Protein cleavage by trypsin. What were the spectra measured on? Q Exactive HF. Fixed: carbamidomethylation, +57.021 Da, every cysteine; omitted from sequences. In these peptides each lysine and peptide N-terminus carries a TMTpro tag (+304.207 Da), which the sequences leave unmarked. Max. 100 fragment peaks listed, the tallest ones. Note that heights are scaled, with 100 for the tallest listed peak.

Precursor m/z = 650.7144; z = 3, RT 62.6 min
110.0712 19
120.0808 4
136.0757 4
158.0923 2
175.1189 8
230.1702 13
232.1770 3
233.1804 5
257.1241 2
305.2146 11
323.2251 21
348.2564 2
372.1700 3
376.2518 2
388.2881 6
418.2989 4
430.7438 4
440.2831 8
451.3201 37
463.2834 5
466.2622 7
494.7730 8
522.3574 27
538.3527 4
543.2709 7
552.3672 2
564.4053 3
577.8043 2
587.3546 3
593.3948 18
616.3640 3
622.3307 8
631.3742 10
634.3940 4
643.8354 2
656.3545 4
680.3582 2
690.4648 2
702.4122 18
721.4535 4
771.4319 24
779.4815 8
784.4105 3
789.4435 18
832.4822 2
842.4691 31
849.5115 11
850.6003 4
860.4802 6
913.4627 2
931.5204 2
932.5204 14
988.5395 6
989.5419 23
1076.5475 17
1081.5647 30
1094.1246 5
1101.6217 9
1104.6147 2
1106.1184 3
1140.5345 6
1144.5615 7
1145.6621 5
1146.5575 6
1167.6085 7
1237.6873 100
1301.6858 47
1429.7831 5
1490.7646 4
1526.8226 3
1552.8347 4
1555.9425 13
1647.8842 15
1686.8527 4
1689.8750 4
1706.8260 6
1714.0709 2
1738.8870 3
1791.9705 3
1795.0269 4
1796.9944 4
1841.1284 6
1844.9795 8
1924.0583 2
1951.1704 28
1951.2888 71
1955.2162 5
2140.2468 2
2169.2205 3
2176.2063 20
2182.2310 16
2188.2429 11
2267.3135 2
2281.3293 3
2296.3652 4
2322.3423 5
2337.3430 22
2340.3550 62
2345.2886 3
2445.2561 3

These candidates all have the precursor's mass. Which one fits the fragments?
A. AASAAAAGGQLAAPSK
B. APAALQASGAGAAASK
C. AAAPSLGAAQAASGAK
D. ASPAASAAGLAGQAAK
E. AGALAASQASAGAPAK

Answer D: ASPAASAAGLAGQAAK. Matches among the b and y ions: 4 for A, 3 for B, 4 for C, 14 for D and 4 for E.

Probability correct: 0.99
Peak annotations:
ion	m/z
internal-AGQ	257.1241
tag ion	305.2146
a1	348.2564
b1	376.2518
y1	451.3201
b2	463.2834
y2	522.3574
y3	593.3948
b4	631.3742
b5	702.4122
y4	721.4535
b6-H2O	771.4319
b6	789.4435
y6-NH3	832.4822
b7-H2O	842.4691
y6	849.5115
b7	860.4802
b8	931.5204
b9	988.5395
b10	1101.6217